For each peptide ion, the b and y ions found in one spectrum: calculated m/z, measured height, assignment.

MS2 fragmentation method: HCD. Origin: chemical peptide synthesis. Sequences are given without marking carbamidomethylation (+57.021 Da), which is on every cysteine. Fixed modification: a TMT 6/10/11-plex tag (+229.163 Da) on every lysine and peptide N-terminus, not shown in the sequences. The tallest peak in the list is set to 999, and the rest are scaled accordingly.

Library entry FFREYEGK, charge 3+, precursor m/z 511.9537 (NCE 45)
BEGIN PEAKS
188.642;10 (y1(2+))
217.152;20 (y2(2+))
340.708;190 (b3(2+))
376.276;240 (y1)
377.239;829 (b1)
405.229;70 (b4(2+))
433.297;999 (y2)
486.761;30 (b5(2+))
505.777;20 (y6(2+))
524.307;420 (b2)
551.282;80 (b6(2+))
562.340;490 (y3)
579.311;50 (y7(2+))
725.403;240 (y4)
854.446;140 (y5)
972.514;10 (b5)
1101.557;20 (b6)
1158.578;20 (b7)
END PEAKS

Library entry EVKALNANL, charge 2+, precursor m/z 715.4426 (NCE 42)
BEGIN PEAKS
132.102;20 (y1)
246.145;50 (y2)
359.213;500 (b1)
443.792;470 (b4(2+))
458.281;280 (b2)
500.334;400 (b5(2+))
557.355;999 (b6(2+))
592.874;260 (b7(2+))
649.895;240 (b8(2+))
815.539;150 (b3)
886.576;90 (b4)
972.604;40 (y7)
1071.672;40 (y8)
1113.703;70 (b6)
END PEAKS

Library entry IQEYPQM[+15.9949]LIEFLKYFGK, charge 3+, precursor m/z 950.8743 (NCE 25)
BEGIN PEAKS
343.254;629 (b1)
376.276;230 (y1)
433.297;390 (y2)
471.313;200 (b2)
550.847;150 (y5(2+))
580.366;360 (y3)
600.355;549 (b3)
607.389;110 (y6(2+))
680.923;629 (y7(2+))
743.429;619 (y4)
745.445;210 (y8(2+))
763.419;869 (b4)
801.987;90 (y9(2+))
858.529;80 (y10(2+))
988.530;80 (b6)
996.076;50 (y12(2+))
1044.602;999 (y13(2+))
1054.597;869 (b13(2+))
1100.687;230 (y5)
1126.134;649 (y14(2+))
1135.566;100 (b7)
1136.129;380 (b14(2+))
1190.655;320 (y15(2+))
1209.663;450 (b15(2+))
1213.771;100 (y6)
1238.174;250 (b16(2+))
1248.650;80 (b8)
1254.684;769 (y16(2+))
1360.839;130 (y7)
1361.734;100 (b9)
1489.882;170 (y8)
END PEAKS

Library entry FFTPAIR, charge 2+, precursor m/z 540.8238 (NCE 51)
BEGIN PEAKS
175.119;999 (y1)
288.203;70 (y2)
359.240;30 (y3)
377.239;929 (b1)
456.293;210 (y4)
524.307;729 (b2)
557.341;30 (y5)
625.355;509 (b3)
704.409;50 (y6)
722.407;20 (b4)
793.445;20 (b5)
END PEAKS

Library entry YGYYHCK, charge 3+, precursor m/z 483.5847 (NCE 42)
BEGIN PEAKS
337.186;170 (y3(2+))
376.276;699 (y1)
393.234;200 (b1)
450.255;719 (b2)
528.760;10 (y6(2+))
536.306;999 (y2)
613.318;849 (b3)
673.365;140 (y3)
776.382;260 (b4)
836.429;30 (y4)
913.441;20 (b5)
END PEAKS